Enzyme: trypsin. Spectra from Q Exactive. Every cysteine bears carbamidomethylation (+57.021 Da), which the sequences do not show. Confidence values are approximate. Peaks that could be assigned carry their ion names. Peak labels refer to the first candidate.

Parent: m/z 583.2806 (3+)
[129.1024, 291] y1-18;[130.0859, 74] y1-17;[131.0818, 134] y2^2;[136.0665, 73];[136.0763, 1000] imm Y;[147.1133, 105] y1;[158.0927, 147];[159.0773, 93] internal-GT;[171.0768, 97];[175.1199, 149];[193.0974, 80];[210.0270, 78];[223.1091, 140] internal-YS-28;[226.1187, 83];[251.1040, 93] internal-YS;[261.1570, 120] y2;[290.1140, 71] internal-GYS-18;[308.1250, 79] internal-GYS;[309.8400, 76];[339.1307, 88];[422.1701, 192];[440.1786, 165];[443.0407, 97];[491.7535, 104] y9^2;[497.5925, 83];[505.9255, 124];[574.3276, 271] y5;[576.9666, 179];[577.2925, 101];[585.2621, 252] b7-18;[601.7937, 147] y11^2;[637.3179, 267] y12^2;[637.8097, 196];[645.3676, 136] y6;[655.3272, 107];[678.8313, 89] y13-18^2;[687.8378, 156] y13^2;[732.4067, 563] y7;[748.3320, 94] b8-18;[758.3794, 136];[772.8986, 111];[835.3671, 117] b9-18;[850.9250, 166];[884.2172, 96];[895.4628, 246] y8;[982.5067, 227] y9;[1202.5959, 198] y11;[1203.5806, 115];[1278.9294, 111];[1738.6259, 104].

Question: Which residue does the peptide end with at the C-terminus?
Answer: Lysine, symbol K.

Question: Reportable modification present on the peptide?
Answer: No, there is none to report.

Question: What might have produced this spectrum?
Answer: {"QSGTTAGYSYSAANKNK": "99%"}